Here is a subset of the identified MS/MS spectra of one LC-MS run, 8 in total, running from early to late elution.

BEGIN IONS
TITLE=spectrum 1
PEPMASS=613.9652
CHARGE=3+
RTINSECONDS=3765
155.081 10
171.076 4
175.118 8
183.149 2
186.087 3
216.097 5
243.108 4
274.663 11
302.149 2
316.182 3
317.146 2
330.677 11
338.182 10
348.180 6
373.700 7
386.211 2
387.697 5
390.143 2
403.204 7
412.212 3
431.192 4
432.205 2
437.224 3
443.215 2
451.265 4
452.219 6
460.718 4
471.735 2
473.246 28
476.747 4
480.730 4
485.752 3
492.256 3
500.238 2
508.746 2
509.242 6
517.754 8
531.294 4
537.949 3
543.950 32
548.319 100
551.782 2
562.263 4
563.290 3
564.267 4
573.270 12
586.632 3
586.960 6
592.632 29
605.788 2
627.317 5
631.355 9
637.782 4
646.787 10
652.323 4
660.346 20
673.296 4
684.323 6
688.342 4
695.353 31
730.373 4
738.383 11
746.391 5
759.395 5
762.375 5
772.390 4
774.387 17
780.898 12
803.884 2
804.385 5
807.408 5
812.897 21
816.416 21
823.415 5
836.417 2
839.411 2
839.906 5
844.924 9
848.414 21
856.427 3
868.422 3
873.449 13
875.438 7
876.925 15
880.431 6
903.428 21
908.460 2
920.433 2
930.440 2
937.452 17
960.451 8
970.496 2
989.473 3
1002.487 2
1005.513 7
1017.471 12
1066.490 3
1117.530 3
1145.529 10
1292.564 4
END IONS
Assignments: y1 +R 175.12 | y2 +Y 338.18 | y3 +L 451.27 | y4 +P 548.32 | y4 2+ 274.66 | y5 +M[Oxidation] 695.35 | y5 2+ 348.18 | y6 +Q 823.42 | y6 2+ 412.21 | y7 +G 880.43 | y8 +G 937.45 | y9 +E 1066.49 | y12 2+ +PGF 684.32 | y13 2+ +R 762.38 | y14 2+ +T 812.90 | y15 2+ +A 848.41 | y16 2+ +G 876.93 | b3 +SGA 216.10 | b4 +T 317.15 | b5 +R 473.25 | b7 +PG 627.32 | b8 +F 774.39 | b8 2+ 387.70 | b9 +E 903.43 | b9 2+ 452.22 | b10 +G 960.45 | b10 2+ 480.73 | b11 +G 1017.47 | b11 2+ 509.24 | b12 +Q 1145.53 | b12 2+ 573.27 | b13 +M[Oxidation] 1292.56 | b13 2+ 646.79 | y4-NH3 531.29 | y5-CH4SO 631.36 | y5-CH4SO 2+ 316.18 | y7-NH3 2+ 432.21 | y8-NH3 920.43 | y8-NH3 2+ 460.72 | y12-CH4SO 2+ 652.32 | y13-CH4SO 2+ 730.37 | y14-CH4SO 2+ 780.90 | y14-H2O 2+ 803.88 | y14-NH3 2+ 804.39 | y15-CH4SO 2+ 816.42 | y15-H2O 2+ 839.41 | y15-NH3 2+ 839.91 | y16-CH4SO 2+ 844.92 | b9-H2O 2+ 443.22 | b11-H2O 2+ 500.24 | b12-H2O 2+ 564.27 | b13-H2O 2+ 637.78 | a8 746.39 | a9 875.44 | a11 989.47 | a12 1117.53 | p-CH4SO 3+ 592.63 | internal PG 155.08 | internal GQ 186.09 | internal GGQ 243.11 | internal PGF 302.15 | internal GATR 386.21 | internal GGQM[Oxidation] 390.14 | internal PGFE 431.19
Top hit: SGATRPGFEGGQM[Oxidation]PLYR, probability 0.99
PTMs: oxidation on M13 | Elemental formula: C79H122N24O25S | Order not shown by the fragments: P6-G7

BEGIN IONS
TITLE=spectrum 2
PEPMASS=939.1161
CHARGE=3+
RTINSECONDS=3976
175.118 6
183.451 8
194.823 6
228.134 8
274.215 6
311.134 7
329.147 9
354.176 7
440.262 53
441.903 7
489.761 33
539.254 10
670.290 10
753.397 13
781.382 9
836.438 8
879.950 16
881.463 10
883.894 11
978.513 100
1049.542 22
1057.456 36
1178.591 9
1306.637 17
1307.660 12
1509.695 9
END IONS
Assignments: y1 +R 175.12 | y4 +PPA 440.26 | y7 +ANQ 753.40 | y8 +Q 881.46 | y9 +P 978.51 | y9 2+ 489.76 | y10 +A 1049.54 | y11 +E 1178.59 | y12 +Q 1306.64 | y18 2+ 879.95 | b11 1057.46 | b17 1509.70 | internal VQ 228.13 | internal QEA-H2O 311.13 | internal QEA 329.15 | internal PGAGA 354.18 | internal PQANQ 539.25
Top hit: ADGQSVGQANEPGAGAVQEAPQANQPPAR, probability 0.90
PTMs: none | Elemental formula: C115H183N39O44 | Order not shown by the fragments: A1-E11, P12-V17, A23-Q25, P26-A28

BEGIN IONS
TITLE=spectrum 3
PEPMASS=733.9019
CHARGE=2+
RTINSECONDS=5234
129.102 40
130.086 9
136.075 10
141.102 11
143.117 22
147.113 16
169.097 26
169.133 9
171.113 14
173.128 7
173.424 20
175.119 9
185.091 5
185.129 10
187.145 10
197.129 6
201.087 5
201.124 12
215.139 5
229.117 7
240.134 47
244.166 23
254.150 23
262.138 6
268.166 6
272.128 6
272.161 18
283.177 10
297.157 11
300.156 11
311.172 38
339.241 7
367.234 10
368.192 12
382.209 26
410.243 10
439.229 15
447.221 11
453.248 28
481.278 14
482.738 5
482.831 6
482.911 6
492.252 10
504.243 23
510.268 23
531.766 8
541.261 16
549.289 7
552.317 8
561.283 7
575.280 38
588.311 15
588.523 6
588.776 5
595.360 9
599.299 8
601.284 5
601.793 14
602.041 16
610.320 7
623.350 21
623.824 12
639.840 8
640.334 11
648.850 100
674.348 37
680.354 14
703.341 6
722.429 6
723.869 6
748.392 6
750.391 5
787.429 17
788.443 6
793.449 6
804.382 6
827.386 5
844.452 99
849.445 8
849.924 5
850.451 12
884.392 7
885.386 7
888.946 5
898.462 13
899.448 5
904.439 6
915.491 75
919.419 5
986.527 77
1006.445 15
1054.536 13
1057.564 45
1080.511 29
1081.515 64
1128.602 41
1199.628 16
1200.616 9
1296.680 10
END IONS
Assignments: y1 +K 147.11 | y2 +D 262.14 | y4 +NA 447.22 | y5 +G 504.24 | y6 +A 575.28 | y7 +V 674.35 | y8 +I 787.43 | y9 +G 844.45 | y10 +A 915.49 | y11 +A 986.53 | y12 +A 1057.56 | y13 +A 1128.60 | y14 +A 1199.63 | y15 +P 1296.68 | y15 2+ 648.85 | b2 +GI 171.11 | b3 +P 268.17 | b5 +AA 410.24 | b6 +A 481.28 | b7 +A 552.32 | b8 +A 623.35 | b10 +GI 793.45 | y1-H2O 129.10 | y1-NH3 130.09 | y10-NH3 898.46 | y15-H2O 2+ 639.84 | y15-NH3 2+ 640.33 | a2 143.12 | a8 595.36 | internal PA-CO 141.10 | internal PA 169.10 | internal PAA 240.13 | internal PAAA 311.17 | internal PAAAA 382.21 | internal PAAAAA 453.25
Top hit: GIPAAAAAGIVAGNADK, probability 0.99
PTMs: none | Elemental formula: C63H107N19O21 | Order not shown by the fragments: G1-I2, N14-A15

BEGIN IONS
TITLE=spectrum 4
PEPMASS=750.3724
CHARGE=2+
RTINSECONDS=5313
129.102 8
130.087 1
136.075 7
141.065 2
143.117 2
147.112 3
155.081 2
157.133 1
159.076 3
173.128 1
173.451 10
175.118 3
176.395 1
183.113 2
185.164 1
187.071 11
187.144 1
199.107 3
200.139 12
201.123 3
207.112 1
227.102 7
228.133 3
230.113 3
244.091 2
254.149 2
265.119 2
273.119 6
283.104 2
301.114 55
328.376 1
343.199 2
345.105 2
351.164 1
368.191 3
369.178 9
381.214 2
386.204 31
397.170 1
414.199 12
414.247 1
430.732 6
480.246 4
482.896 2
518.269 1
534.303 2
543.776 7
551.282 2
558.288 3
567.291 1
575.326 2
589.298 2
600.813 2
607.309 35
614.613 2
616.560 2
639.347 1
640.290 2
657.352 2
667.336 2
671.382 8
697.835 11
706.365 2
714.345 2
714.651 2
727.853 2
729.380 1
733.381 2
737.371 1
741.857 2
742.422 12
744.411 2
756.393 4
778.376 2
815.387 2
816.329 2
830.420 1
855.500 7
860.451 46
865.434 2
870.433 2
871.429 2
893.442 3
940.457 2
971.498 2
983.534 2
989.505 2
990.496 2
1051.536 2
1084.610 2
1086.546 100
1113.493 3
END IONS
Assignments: y1 +K 147.11 | y3 +SF 381.21 | y5 +PE 607.31 | y6 +V 706.37 | y8 +PG 860.45 | y8 2+ 430.73 | y9 +E 989.51 | y10 +P 1086.55 | y10 2+ 543.78 | y12 2+ +NI 657.35 | b2 +GE 187.07 | b3 +N 301.11 | b4 +I 414.20 | b6 +PE 640.29 | b9 +PGV 893.44 | b10 +P 990.50 | y1-H2O 129.10 | y1-NH3 130.09 | y5-H2O 589.30 | y9-H2O 971.50 | b3-H2O 283.10 | b4-NH3 397.17 | a2 159.08 | a3 273.12 | a4 386.20 | p-NH3 2+ 741.86 | internal PG 155.08 | internal PE-CO 199.11 | internal NI-CO 200.14 | internal PE 227.10 | internal NI 228.13 | internal EN 244.09 | internal PGV 254.15 | internal PEPGV 480.25
Top hit: GENIPEPGVPESFK, probability 0.99
PTMs: none | Elemental formula: C67H102N16O23 | Order not shown by the fragments: G1-E2, P7-G8, S12-F13

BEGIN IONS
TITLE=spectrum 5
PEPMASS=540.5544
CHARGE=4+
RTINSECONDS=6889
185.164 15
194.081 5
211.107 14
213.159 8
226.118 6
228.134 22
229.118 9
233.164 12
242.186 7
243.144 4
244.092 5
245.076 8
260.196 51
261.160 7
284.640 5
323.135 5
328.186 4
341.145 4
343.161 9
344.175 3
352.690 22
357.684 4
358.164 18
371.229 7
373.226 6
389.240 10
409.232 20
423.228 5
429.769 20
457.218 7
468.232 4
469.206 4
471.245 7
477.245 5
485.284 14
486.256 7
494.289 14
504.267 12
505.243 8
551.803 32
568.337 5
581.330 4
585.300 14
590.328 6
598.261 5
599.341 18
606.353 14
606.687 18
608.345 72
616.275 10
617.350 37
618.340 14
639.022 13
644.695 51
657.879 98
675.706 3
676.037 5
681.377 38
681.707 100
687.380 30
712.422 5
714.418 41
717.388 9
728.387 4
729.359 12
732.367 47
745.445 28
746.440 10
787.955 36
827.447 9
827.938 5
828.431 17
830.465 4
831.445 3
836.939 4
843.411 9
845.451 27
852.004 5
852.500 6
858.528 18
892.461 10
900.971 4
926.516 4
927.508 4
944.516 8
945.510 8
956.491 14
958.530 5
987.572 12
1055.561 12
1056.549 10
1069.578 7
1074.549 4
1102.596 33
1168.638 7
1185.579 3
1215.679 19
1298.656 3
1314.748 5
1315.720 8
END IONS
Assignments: y2 +IK 260.20 | y3 +E 389.24 | y4 +D 504.27 | y5 +L 617.35 | y6 +K 745.45 | y6 2+ 373.23 | y7 +L 858.53 | y7 2+ 429.77 | y8 +E 987.57 | y8 2+ 494.29 | y9 +D 1102.60 | y9 2+ 551.80 | y10 +L 1215.68 | y10 2+ 608.35 | y11 +V 1314.75 | y11 2+ 657.88 | y12 2+ +I 714.42 | y13 2+ +F 787.96 | y14 2+ +K 852.00 | y14 3+ 568.34 | y15 3+ +N 606.35 | y16 3+ +D 644.70 | y17 3+ +Q 687.38 | b2 +VQ 228.13 | b3 +D 343.16 | b5 +NK 585.30 | b6 +F 732.37 | b7 +I 845.45 | b7 2+ 423.23 | b8 +V 944.52 | y2-H2O 242.19 | y3-H2O 371.23 | y4-H2O 486.26 | y5-H2O 599.34 | y8-H2O 2+ 485.28 | b2-NH3 211.11 | b5-NH3 2+ 284.64 | b6-H2O 2+ 357.68 | b7-H2O 827.45 | b7-NH3 828.43 | b8-H2O 926.52 | internal IV-CO 185.16 | internal IV 213.16 | internal LD 229.12 | internal FI-CO 233.16 | internal NK 243.14 | internal QD 244.09 | internal DE 245.08 | internal FI 261.16 | internal VLD 328.19 | internal LDEL 471.25 | internal DNKF 505.24 | y15 3+ M+1 606.69 | y14 2+ M+1 852.50
Top hit: VQDNKFIVLDELKLDEIK, probability 0.99
PTMs: none | Elemental formula: C98H163N23O31 | Order not shown by the fragments: I17-K18

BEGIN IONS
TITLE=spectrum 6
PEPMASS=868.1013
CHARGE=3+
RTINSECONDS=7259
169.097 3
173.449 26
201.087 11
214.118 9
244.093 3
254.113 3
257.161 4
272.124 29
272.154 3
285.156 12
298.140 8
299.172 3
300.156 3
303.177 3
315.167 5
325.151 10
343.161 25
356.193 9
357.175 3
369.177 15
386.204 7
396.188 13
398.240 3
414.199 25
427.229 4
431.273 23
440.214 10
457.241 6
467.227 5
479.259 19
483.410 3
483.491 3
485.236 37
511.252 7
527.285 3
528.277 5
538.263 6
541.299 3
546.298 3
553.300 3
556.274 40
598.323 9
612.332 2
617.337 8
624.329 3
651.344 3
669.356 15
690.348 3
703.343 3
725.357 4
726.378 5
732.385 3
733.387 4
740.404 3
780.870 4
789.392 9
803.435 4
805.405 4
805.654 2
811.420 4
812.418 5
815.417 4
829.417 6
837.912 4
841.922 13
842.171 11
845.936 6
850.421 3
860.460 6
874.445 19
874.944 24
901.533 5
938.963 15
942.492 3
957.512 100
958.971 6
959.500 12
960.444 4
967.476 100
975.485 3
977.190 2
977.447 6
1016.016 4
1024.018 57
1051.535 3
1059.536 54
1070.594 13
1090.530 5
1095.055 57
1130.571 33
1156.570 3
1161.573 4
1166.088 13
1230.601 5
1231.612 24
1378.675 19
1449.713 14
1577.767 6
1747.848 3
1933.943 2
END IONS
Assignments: y3 +QRK 431.27 | y4 +D 546.30 | y5 +A 617.34 | y7 +SV 803.44 | y8 +G 860.46 | y9 +P 957.51 | y9 2+ 479.26 | y10 +I 1070.59 | y11 +C[+58.0055] 1231.61 | y12 +F 1378.68 | y13 +A 1449.71 | y13 2+ 725.36 | y14 +Q 1577.77 | y14 2+ 789.39 | y15 2+ +L 845.94 | y16 2+ +G 874.45 | y17 2+ +E 938.96 | y18 +G 1933.94 | y18 2+ 967.48 | y19 2+ +I 1024.02 | y20 2+ +A 1059.54 | y21 2+ +A 1095.06 | y22 2+ +A 1130.57 | y23 2+ +A 1166.09 | b3 +AAE 272.12 | b4 +A 343.16 | b5 +A 414.20 | b6 +A 485.24 | b7 +A 556.27 | b8 +I 669.36 | b9 +G 726.38 | y10-NH3 2+ 527.29 | y14-NH3 2+ 780.87 | y18-NH3 2+ 958.97 | b3-H2O 254.11 | b4-H2O 325.15 | b5-H2O 396.19 | b6-H2O 467.23 | b7-H2O 538.26 | b8-H2O 651.34 | a4 315.17 | a5 386.20 | a6 457.24 | a7 528.28 | internal AE 201.09 | internal AAA 214.12 | internal DQ 244.09 | internal AAAA 285.16 | internal GLQ 299.17 | internal IGE 300.16 | internal IGEG 357.18 | y16 2+ M+1 874.94
Top hit: AAEAAAAIGEGLQAFC[+58.0055]IPGSVADQRK, probability 0.90

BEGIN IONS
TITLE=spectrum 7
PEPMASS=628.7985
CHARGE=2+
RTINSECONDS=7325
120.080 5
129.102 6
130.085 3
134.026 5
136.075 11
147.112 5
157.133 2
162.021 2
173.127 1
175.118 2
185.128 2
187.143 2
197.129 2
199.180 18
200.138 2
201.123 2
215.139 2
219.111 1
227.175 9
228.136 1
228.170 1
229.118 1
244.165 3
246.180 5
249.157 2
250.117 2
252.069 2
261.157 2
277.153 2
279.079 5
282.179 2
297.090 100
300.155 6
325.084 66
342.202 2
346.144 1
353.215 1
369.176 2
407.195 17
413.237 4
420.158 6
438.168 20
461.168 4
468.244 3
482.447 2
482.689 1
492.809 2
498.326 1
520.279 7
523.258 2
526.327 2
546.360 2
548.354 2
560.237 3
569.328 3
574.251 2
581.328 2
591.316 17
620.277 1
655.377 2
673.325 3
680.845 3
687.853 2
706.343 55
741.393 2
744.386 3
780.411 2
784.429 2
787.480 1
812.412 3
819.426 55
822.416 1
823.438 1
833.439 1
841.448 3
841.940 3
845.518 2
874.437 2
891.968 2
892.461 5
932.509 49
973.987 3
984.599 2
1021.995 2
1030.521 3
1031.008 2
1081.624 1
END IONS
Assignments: y1 +K 147.11 | y2 +V 246.18 | y3 +C[+58.0055] 407.20 | y4 +I 520.28 | y5 +A 591.32 | y6 +D 706.34 | y7 +I 819.43 | y8 +L 932.51 | b2 +C[+58.0055]Y 325.08 | b3 +L 438.17 | y1-H2O 129.10 | y1-NH3 130.09 | y2-H2O 228.17 | b3-H2O 420.16 | a1 134.03 | a2 297.09 | internal AI-CO 157.13 | internal AI 185.13 | internal LI-CO 199.18 | internal ID-CO 201.12 | internal LI 227.18 | internal ID 229.12 | internal YL-CO 249.16 | internal YL 277.15 | internal IDA 300.16 | internal LID 342.20 | internal AIC[+58.0055] 346.14 | internal LIDA 413.24 | internal DAIC[+58.0055] 461.17 | imm(Y) 136.08
Top hit: C[+58.0055]YLIDAIC[+58.0055]VK, probability 0.90

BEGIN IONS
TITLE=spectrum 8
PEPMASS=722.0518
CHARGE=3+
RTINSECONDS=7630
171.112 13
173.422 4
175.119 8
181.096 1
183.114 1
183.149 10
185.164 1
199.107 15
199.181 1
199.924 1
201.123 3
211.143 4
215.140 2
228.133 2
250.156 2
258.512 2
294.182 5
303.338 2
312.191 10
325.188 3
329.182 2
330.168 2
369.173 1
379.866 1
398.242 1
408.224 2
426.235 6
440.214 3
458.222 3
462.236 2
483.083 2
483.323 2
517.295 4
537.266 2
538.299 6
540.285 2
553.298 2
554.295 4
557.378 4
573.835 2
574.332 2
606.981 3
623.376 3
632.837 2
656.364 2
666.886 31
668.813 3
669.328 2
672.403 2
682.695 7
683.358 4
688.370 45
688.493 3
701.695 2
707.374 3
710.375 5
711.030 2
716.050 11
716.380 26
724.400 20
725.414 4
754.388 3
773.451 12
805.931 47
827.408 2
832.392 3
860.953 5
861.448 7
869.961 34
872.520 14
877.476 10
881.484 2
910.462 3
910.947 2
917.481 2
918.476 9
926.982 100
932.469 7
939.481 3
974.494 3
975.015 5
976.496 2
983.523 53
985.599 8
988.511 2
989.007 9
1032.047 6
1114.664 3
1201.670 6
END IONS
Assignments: y1 +R 175.12 | y4 +SYL 538.30 | y7 +PLE 877.48 | y8 2+ +R 517.30 | y9 2+ +I 573.84 | y10 2+ +V 623.38 | y11 2+ +S 666.89 | y12 2+ +D 724.40 | y13 2+ +Y 805.93 | y14 2+ +Q 869.96 | y15 2+ +N 926.98 | y16 2+ +L 983.52 | y17 2+ +P 1032.05 | y17 3+ 688.37 | b2 +TP 199.11 | b3 +L 312.19 | b4 +N 426.24 | b5 +Q 554.30 | b7 +YD 832.39 | y14-H2O 2+ 860.95 | y14-NH3 2+ 861.45 | y15-NH3 2+ 918.48 | y16-NH3 2+ 975.02 | b2-H2O 181.10 | b3-H2O 294.18 | b4-H2O 408.22 | b5-NH3 537.27 | a2 171.11 | a4 398.24 | p-H2O 3+ 716.05 | p-NH3 3+ 716.38 | internal PL-CO 183.15 | internal PL 211.14 | internal LN 228.13 | internal PLN 325.19 | internal LES 330.17 | y9 2+ M+1 574.33
Top hit: TPLNQYDSVIRPLESYLR, probability 0.99
PTMs: none | Elemental formula: C97H154N26O30 | Order not shown by the fragments: P12-E14, S15-L17

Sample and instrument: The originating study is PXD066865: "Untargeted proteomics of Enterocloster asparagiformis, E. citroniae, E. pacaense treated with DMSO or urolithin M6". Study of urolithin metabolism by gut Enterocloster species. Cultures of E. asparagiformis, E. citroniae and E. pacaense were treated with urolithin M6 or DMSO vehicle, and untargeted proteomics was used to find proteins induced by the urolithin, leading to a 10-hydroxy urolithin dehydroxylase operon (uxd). The proteins underwent trypsin digestion. Instrument of acquisition: Orbitrap Fusion.